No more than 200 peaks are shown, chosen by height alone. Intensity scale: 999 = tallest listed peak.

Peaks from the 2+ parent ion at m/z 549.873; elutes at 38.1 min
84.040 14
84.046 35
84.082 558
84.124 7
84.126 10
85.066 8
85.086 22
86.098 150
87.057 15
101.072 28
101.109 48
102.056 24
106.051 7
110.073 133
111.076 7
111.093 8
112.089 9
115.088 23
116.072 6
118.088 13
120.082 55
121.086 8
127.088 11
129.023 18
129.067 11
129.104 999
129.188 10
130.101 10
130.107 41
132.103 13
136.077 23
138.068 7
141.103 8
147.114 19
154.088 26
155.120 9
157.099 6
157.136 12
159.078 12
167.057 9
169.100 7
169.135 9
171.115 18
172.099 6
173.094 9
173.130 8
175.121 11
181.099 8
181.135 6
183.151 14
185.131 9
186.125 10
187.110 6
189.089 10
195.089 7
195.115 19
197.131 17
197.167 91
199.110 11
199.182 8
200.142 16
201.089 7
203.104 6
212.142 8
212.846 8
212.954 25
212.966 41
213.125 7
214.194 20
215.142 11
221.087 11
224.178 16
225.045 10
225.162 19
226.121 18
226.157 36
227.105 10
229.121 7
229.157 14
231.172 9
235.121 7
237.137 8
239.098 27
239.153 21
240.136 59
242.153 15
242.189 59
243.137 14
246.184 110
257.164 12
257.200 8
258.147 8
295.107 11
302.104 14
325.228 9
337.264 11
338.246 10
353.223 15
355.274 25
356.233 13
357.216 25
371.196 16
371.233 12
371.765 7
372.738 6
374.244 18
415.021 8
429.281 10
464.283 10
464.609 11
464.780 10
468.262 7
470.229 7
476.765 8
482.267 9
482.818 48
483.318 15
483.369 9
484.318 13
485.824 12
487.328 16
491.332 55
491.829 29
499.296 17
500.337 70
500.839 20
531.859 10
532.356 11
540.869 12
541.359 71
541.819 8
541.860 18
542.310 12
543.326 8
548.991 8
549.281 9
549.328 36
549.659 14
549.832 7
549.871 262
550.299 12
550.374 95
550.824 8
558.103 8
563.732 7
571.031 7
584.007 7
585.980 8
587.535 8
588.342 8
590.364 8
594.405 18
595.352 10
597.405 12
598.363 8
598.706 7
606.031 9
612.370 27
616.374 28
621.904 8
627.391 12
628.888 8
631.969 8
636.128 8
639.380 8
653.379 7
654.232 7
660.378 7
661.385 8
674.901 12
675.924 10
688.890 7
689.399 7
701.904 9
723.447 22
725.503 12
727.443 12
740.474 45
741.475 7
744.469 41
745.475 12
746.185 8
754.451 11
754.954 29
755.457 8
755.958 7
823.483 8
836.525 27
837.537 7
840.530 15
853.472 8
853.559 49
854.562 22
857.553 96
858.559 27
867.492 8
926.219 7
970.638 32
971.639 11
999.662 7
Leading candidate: KILKELQKV
Confidence: 0.99
Also possible: none found
PTMs: none
Chemical formula: C51H95N13O13
Monoisotopic mass: 1097.7172 Da
From protein: Ankyrin repeat and KH domain-containing protein 1 (ANKHD1, Q8IWZ3)
Position in protein: 833-841
Organism: Homo sapiens
Precursor neutral mass: 1097.731 Da
Order taken from the database: none
Assigned peaks: 84.046 = imm E-18, 84.082 = imm K-17, 86.098 = imm L/I, 101.072 = imm Q, 101.109 = a1, 102.056 = imm E, 118.088 = y1, 214.194 = a2, 224.178 = b2-18, 225.162 = b2-17, 229.157 = y2-17, 242.189 = b2, 246.184 = y2, 337.264 = b3-18, 338.246 = b3-17, 353.223 = int(LKE-18), 355.274 = b3, 356.233 = y3-18, 357.216 = y3-17, 371.196 = int(ELQ), 371.233 = int(LKE), 372.738 = y6^2, 374.244 = y3, 429.281 = y7^2, 482.818 = b8-17^2, 483.318 = b8-17^2+i, 483.369 = b4, 484.318 = int(ILKE), 485.824 = y8^2, 487.328 = y4, 491.332 = b8^2, 491.829 = b8^2+i, 499.296 = int(KELQ), 540.869 = p-18^2, 541.359 = p-17^2, 541.860 = p-17^2+i, 549.871 = p^2, 550.374 = p^2+i, 594.405 = b5-18, 598.363 = y5-18, 616.374 = y5, 725.503 = b6, 727.443 = y6-17, 744.469 = y6, 745.475 = y6+i, 836.525 = b7-17, 837.537 = b7-17+i, 840.530 = y7-17, 853.559 = b7, 854.562 = b7+i, 857.553 = y7, 858.559 = y7+i, 970.638 = y8, 971.639 = y8+i

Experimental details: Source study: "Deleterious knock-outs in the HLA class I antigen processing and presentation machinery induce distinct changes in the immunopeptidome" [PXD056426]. The sample was sourced from Homo sapiens. The sample: strain: HAP1; material: cultured cells; extract: HLA class I immunopeptides (W6/32 immunoprecipitation). These peptides were analyzed without prior protease digestion. Note that the data were acquired on Q Exactive HF with HCD fragmentation.